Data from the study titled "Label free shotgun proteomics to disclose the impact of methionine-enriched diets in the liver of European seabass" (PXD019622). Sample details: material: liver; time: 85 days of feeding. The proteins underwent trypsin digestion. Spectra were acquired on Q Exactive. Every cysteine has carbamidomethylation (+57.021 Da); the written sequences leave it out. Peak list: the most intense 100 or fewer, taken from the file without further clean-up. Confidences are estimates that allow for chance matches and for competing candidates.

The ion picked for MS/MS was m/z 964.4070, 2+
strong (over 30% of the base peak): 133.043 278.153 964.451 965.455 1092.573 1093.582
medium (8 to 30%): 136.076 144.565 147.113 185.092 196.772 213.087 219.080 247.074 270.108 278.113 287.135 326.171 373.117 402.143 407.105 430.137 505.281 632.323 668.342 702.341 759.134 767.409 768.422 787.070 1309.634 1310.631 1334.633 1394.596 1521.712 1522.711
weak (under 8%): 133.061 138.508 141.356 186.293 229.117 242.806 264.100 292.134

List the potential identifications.
MDCPDGCPEVVYNIMK
P(correct): 0.99
Alternative assignments: none found

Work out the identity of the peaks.
imm C(cam) 133.043 | imm Y 136.076 | y1 147.113 | int. PD-28 185.092 | int. PD 213.087 | a2 219.080 | int. EV 229.117 | b2 247.074 | int. PDG 270.108 | int. YN 278.113 | y2 278.153 | int. PEV 326.171 | int. DCP 373.117 | b3 407.105 | int. CPDG 430.137 | y4 505.281 | y5 668.342 | int. PEVVYN 702.341 | y6 767.409 | y9 1092.573 | y9+i 1093.582 | y11 1309.634 | y11+i 1310.631 | y13 1521.712 | y13+i 1522.711

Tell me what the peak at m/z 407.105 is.
The ion b3 accounts for m/z 407.105: the first 3 residues (MDC), charge 1+.

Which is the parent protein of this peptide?
Tyrosine-protein kinase (A0A8C4FGR1), residues 410 to 425 (not unique: other genes encoding it, 4).

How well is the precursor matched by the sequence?
The calculated m/z is 964.4065, so the error is +0.5 ppm.

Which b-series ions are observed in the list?
b2 and b3.